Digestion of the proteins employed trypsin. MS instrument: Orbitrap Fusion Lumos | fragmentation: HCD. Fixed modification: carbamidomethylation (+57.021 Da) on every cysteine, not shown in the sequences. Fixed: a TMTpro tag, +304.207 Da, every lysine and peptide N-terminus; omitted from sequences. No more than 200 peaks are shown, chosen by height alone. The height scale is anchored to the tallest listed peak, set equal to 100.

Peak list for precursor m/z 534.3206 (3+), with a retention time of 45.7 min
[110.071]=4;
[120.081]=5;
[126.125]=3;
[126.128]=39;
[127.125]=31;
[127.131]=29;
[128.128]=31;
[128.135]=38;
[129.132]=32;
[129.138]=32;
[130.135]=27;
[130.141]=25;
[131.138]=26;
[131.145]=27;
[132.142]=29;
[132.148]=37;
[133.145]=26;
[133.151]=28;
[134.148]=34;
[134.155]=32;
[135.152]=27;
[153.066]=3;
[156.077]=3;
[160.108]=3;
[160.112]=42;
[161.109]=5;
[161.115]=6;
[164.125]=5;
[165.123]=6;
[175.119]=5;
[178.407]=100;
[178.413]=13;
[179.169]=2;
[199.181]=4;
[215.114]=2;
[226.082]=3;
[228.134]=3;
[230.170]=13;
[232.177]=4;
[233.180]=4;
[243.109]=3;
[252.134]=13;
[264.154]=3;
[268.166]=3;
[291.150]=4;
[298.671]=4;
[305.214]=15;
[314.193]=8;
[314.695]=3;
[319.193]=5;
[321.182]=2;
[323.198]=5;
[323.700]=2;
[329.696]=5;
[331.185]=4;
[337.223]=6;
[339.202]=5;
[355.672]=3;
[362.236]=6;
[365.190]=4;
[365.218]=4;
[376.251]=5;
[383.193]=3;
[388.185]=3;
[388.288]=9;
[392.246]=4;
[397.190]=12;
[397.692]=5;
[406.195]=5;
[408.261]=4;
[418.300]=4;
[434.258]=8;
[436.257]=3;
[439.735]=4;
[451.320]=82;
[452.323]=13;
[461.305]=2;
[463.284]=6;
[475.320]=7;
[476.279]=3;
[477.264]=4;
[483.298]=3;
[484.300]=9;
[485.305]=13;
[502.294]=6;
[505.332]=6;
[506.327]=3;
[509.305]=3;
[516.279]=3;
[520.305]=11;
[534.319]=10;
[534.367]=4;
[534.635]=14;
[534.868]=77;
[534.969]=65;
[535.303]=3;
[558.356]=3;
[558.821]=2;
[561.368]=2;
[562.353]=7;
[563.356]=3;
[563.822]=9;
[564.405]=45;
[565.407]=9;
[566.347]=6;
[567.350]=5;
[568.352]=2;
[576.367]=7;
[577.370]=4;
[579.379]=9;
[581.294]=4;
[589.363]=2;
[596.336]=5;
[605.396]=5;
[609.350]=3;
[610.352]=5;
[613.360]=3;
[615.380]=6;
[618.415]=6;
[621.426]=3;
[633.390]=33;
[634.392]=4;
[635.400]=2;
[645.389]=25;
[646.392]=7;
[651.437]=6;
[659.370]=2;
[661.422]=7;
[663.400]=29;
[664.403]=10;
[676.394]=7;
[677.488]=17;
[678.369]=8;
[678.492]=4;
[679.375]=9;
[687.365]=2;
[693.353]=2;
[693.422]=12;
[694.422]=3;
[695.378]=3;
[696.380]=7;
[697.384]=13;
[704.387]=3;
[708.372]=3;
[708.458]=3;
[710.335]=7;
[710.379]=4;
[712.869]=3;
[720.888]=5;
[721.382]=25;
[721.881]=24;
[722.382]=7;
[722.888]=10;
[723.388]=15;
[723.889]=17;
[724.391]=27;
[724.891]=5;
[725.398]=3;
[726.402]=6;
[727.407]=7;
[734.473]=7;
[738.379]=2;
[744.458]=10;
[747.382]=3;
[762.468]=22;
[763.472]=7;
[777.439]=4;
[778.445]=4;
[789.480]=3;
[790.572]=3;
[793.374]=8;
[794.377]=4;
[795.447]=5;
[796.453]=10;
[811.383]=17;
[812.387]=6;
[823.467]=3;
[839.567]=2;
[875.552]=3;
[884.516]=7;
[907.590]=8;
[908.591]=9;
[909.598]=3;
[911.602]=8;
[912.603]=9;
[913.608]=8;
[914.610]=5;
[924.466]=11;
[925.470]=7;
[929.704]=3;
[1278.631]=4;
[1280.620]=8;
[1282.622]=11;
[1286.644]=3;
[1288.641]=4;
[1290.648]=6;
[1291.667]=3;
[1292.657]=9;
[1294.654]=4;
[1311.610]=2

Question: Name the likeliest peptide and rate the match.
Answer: EM[+15.9949]ETLILK [99%]

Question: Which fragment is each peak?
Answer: 451.32 y1, 564.41 y2, 677.49 y3, 790.57 y4, 434.26 b1, 581.29 b2, 710.34 b3, 811.38 b4, 924.47 b5, 747.38 b4-CH4SO, 793.37 b4-H2O, 534.32 precursor³⁺, 305.21 tag ion, 126.13 reporter, 126.13 reporter, 127.13 reporter, 127.13 reporter, 128.13 reporter, 128.14 reporter, 129.13 reporter, 129.14 reporter, 130.14 reporter, 130.14 reporter, 131.14 reporter, 131.15 reporter, 132.14 reporter, 132.15 reporter, 133.15 reporter, 133.15 reporter, 134.15 reporter, 134.16 reporter, 135.15 reporter, 452.32 y1 isotope, 565.41 y2 isotope, 678.49 y3 isotope, 794.38 b4-H2O isotope, 812.39 b4 isotope, 925.47 b5 isotope

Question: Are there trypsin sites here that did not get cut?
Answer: Zero.

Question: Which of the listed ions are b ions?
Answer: b1, b2, b3, b4 and b5.

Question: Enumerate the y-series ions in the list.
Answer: y1, y2, y3 and y4.